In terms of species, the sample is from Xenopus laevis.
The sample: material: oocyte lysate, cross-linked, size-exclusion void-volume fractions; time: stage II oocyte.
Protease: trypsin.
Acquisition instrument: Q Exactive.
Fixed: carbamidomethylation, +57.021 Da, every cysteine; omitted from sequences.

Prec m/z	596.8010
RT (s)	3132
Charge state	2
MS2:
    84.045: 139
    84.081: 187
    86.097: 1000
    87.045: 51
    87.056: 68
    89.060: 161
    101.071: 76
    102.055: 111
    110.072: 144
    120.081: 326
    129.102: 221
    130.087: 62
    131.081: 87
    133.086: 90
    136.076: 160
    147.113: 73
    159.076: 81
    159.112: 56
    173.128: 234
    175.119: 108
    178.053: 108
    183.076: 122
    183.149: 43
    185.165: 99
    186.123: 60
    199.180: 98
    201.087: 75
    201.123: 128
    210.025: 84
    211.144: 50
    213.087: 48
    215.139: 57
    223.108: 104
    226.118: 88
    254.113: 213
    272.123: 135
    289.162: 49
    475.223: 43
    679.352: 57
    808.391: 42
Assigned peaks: 175.119 (y1) | 289.162 (y2) | 679.352 (y5) | 808.391 (y6) | 201.087 (b2) | 272.123 (b3) | 183.076 (b2-18) | 254.113 (b3-18) | 84.045 (Imm-E-18) | 86.097 (Imm-L/I) | 87.056 (Imm-N) | 102.055 (Imm-E) | 136.076 (Imm-Y)
Sequences that fit:
#1 (ac)-ASALENYINR: near certain
PTMs: acetylation on the N-terminus
Formula: C51H81N15O18
Calculated monoisotopic mass: 1191.5884 Da
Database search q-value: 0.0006
Stretches of unproven order: A1-S2, N6-I8